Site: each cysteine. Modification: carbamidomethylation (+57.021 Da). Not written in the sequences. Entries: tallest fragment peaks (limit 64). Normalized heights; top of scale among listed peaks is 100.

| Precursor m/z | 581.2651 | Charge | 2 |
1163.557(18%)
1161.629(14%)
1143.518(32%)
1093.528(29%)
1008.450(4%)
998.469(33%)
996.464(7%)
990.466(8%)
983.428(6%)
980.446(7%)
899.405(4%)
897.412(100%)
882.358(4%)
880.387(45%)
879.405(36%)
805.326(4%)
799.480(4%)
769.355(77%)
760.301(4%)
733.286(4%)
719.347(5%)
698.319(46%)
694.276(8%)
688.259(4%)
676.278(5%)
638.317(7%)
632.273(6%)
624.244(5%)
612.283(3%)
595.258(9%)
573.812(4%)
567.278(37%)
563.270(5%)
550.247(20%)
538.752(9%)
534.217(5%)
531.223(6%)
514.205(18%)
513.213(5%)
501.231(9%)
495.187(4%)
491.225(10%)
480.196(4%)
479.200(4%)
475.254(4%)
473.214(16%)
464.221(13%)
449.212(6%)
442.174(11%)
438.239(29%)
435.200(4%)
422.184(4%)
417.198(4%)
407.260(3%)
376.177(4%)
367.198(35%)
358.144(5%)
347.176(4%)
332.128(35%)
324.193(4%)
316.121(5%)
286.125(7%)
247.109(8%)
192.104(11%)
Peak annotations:
y8: 897.412
y7: 769.355
y6: 698.319
y8-NH3: 880.387
y5: 567.278
y8-H2O: 879.405
internal-AME: 332.128
y3: 367.198
y9: 998.469
y4: 438.239
y5-NH3: 550.247
b4: 464.221
y9-NH3 2+: 491.225
b5: 595.258
b2-H2O: 247.109
y9-H2O: 980.446
y8 2+: 449.212
y7-H2O 2+: 376.177
Match: YTQAMEAYGK [0.99]
Chemical formula: C51H76N12O17S; Theoretical neutral mass: 1160.5172 Da; Matched intensity: 62%; Measured neutral mass: 1160.516 Da; Order not fixed by the main ion series: Y8-K10

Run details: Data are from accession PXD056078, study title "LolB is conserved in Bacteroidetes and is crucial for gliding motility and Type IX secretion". Source species: Flavobacterium johnsoniae. Peptides were produced with trypsin as the protease. Instrument used: timsTOF Pro.